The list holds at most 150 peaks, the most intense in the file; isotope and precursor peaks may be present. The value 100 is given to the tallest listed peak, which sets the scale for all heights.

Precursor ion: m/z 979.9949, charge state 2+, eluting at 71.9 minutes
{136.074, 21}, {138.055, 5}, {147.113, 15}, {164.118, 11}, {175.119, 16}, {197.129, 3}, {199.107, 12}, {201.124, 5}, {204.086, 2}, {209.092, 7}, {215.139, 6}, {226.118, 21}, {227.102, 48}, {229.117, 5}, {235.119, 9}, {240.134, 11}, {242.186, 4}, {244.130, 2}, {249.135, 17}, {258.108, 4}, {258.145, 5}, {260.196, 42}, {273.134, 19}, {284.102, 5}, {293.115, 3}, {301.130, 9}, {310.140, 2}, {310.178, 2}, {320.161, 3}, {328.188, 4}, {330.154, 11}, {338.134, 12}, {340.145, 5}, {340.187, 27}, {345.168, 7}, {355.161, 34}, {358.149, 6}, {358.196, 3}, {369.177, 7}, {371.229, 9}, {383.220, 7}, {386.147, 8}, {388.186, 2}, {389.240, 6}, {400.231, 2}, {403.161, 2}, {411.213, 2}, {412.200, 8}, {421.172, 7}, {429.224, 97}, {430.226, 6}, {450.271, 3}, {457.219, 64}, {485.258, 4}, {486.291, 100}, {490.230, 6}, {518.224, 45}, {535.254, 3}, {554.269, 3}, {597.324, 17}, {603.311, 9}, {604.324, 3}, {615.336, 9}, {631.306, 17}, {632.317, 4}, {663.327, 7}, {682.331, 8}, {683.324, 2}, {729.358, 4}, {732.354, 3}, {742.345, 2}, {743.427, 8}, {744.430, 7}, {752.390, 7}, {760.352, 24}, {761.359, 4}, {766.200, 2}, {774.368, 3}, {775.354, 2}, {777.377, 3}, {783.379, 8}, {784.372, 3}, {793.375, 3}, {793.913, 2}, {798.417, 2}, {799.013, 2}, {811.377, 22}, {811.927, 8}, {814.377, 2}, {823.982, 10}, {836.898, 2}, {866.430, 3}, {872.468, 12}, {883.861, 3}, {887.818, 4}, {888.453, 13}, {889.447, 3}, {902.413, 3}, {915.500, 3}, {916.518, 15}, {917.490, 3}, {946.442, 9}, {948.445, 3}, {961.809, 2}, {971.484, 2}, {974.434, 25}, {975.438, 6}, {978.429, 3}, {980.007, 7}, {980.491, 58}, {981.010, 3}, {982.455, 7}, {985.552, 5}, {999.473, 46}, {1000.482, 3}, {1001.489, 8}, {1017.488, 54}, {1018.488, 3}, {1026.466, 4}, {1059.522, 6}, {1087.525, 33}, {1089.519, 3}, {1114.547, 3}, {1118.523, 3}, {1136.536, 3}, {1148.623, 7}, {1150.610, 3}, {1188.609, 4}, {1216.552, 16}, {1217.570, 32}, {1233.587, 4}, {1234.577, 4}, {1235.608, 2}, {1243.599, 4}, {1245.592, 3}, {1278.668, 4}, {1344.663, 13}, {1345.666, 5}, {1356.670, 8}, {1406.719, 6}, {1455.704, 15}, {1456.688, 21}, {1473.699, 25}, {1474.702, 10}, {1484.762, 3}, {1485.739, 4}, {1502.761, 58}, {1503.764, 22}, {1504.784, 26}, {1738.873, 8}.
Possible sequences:
- VGYHPQEYIEKEPELK (0.99)
PTMs: none; Calculated monoisotopic mass: 1957.9785 Da; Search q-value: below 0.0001; From protein: Alpha-1,4 glucan phosphorylase (A0A3Q0KNL7); Protein's organism: Schistosoma mansoni; Observed mass: 1957.975 Da; Residues the ladder does not order: V1-Y3
Explained peaks: 147.113 [y_1], 260.196 [y_2], 389.240 [y_3], 486.291 [y_4], 615.336 [y_5], 743.427 [y_6], 872.468 [y_7], 985.552 [y_8], 1148.623 [y_9], 1502.761 [y_12], 320.161 [b_3], 457.219 [b_4], 554.269 [b_5], 682.331 [b_6], 811.377 [b_7], 974.434 [b_8], 1087.525 [b_9], 1216.552 [b_10], 1344.663 [b_11], 1473.699 [b_12], 242.186 [y_2-H2O], 371.229 [y_3-H2O], 597.324 [y_5-H2O], 1484.762 [y_12-H2O], 1485.739 [y_12-NH3], 793.375 [b_7-H2O], 535.254 [b_9-H2O²⁺], 1455.704 [b_12-H2O], 1456.688 [b_12-NH3], 777.377 [b_13-NH3²⁺], 429.224 [a_4], 783.379 [a_7], 946.442 [a_8], 1059.522 [a_9], 971.484 [parent-NH3²⁺], 340.187 [internal PEL], 355.161 [internal PQE], 358.149 [internal GYH], 403.161 [internal QEY-H2O], 421.172 [internal QEY], 518.224 [internal PQEY], 631.306 [internal PQEYI], 760.352 [internal PQEYIE], 136.074 [imm. Y], 430.226 [a_4 M+1], 744.430 [y_6 M+1], 761.359 [internal PQEYIE M+1], 975.438 [b_8 M+1], 1345.666 [b_11 M+1], 1474.702 [b_12 M+1], 1503.764 [y_12 M+1]

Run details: Sample source (organism): Schistosoma mansoni. Sample details: material: male posterior third (back end); time: adult, 45 days after mouse infection; sex: male. The protease used was trypsin.